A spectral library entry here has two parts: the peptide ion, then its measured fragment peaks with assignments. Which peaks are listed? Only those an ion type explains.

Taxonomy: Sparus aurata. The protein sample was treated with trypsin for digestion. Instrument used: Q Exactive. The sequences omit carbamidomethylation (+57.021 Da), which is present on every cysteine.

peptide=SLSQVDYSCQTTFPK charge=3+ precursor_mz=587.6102
129.102	29	y1-H2O
130.086	17	y1-NH3
133.043	14	Imm-C(cam)
136.075	72	Imm-Y
147.113	28	y1
173.128	100	a2
201.123	39	b2
226.154	18	y2-H2O
244.165	71	y2
270.144	21	b3-H2O
391.232	31	y3
492.281	18	y4
593.326	35	y5
704.356	15	y6-NH3
721.387	25	y6
Confidence: 0.99

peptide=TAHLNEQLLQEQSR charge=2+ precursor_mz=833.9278
175.118	46	y1
223.154	19	internal HL-CO
251.149	19	internal HL
292.139	15	b3-H2O
310.149	100	b3
390.209	11	y3
423.235	19	b4
519.252	17	y4
537.277	11	b5
639.332	30	b11²⁺
647.311	24	y5
666.315	11	b6
747.882	52	y12²⁺
760.392	35	y6
825.424	10	parent-NH3²⁺
873.479	20	y7
984.509	9	y8-NH3
1001.539	26	y8
1130.584	21	y9
1227.603	9	y10-NH3
1244.613	64	y10
1245.617	65	y10 isotope
1357.701	55	y11
Confidence: 0.99